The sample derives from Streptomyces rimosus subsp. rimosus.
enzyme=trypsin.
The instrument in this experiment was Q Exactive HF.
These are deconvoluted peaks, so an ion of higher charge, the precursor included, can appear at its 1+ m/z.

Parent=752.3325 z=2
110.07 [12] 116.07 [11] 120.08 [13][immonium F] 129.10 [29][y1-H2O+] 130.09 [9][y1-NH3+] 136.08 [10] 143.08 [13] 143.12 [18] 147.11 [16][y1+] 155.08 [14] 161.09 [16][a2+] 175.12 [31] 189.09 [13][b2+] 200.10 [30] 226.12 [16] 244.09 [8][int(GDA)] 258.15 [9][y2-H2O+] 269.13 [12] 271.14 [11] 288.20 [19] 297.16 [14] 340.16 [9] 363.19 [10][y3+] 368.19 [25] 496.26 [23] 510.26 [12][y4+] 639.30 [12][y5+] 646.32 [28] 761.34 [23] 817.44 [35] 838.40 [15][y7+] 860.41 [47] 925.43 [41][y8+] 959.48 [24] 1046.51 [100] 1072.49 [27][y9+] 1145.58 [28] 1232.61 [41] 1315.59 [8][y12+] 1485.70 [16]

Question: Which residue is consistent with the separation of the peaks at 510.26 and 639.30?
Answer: The difference is 129.04, which corresponds to glutamate (E), residue mass 129.04.

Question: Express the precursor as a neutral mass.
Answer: It comes to 1502.650 Da, via (m/z − 1.00728) × 2.

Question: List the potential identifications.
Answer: STGDAFSAQEFSEK, probability 99%